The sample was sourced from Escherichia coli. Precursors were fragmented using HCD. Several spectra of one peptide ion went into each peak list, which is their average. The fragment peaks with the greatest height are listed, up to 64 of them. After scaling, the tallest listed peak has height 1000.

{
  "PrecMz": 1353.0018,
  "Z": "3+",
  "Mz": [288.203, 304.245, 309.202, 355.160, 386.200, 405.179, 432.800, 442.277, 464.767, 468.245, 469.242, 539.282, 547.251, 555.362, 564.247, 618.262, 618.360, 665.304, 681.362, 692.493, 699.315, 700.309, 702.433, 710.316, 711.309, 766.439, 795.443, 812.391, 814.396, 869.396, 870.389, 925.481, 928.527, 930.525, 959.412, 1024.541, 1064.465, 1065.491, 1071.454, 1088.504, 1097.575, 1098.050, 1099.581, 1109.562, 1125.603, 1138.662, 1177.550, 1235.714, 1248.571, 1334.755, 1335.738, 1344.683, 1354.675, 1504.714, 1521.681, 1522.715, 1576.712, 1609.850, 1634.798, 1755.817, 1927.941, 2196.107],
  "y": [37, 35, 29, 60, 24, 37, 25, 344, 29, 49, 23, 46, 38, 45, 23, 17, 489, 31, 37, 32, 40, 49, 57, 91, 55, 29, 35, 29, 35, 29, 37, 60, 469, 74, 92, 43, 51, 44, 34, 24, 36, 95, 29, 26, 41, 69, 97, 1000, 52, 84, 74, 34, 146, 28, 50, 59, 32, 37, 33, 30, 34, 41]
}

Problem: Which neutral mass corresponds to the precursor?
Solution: 4055.984 Da. Working: subtract the proton mass 1.00728 from the m/z, then multiply by 3.

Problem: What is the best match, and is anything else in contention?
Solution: AAFEQYPQEIAC[Carbamidomethyl]IIVEPVAGNM[Oxidation]N[Deamidated]C[Carbamidomethyl]VPPLPEFLPGLR
Match probability: 0.85
Other candidates: AAFEQYPQEIAC[Carbamidomethyl]IIVEPVAGN[Deamidated]M[Oxidation]NC[Carbamidomethyl]VPPLPEFLPGLR (0.15)
These differ only in where the modification sits.

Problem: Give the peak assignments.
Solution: 1235.714 = y_11, 618.360 = y_11(2+), 928.527 = y_8, 442.277 = y_4, 1177.550 = b_10, 1098.050 = y_20(2+), 710.316 = b_6, 1138.662 = y_10, 355.160 = internal-PQE, 702.433 = y_6, 711.309 = b_6 M+1, 1248.571 = b_11, 1064.465 = b_9, 1521.681 = b_13, 468.245 = internal-PQEI, 539.282 = internal-PQEIA, 555.362 = y_5, 699.315 = internal-PQEIAC[Carbamidomethyl], 547.251 = b_5, 1609.850 = y_14, 681.362 = internal-PPLPEF, 288.203 = y_2, 405.179 = internal-FEQ, 1927.941 = y_17, 1634.798 = b_14, 464.767 = y_8(2+), 469.242 = internal-PQEI M+1

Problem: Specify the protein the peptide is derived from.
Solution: Glutamate-1-semialdehyde 2,1-aminomutase (hemL, P23893), residues 189 to 224.

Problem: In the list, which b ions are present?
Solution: b5, b6, b9, b10, b11, b13 and b14.

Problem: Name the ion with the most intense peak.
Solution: mz=1235.714; ion=y_11; description=the last 11 residues (PPLPEFLPGLR), charge 1+

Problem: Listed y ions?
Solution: y2, y4, y5, y6, y8, y10, y11, y14, y17 and y20.